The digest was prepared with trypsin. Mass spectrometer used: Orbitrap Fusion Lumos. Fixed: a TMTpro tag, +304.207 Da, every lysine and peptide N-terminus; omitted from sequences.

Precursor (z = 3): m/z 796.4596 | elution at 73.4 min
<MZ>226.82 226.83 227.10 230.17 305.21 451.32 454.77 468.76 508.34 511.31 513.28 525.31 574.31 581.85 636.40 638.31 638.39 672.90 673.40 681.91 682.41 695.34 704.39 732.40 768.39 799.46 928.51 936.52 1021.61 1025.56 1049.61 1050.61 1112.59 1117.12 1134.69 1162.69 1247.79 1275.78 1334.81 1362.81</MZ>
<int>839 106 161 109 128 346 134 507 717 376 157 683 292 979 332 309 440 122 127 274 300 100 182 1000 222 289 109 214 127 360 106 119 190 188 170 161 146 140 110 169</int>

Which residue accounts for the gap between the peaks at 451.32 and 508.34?
Spacing 57.02 -> glycine (G), residue mass 57.02.

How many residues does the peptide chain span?
Residues: 15.

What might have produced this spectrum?
1) RAEFQIIISPEYQGK	99%

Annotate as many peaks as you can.
  581.85 b7²⁺
  508.34 y2
  525.31 b6²⁺
  468.76 b5²⁺
  638.39 b8²⁺
  1025.56 y6
  451.32 y1
  636.40 y3
  682.41 b9²⁺+i
  799.46 y4
  681.91 b9²⁺
  936.52 b5
  1112.59 y7
  1134.69 a7
  1362.81 b9
  227.10 int. PE
  1162.69 b7
  513.28 y6²⁺
  1247.79 a8
  1275.78 b8
  305.21 whole tag
  673.40 b9-H2O²⁺+i
  1021.61 a6
  672.90 b9-H2O²⁺
  1050.61 b6+i
  1334.81 a9
  928.51 y5
  1049.61 b6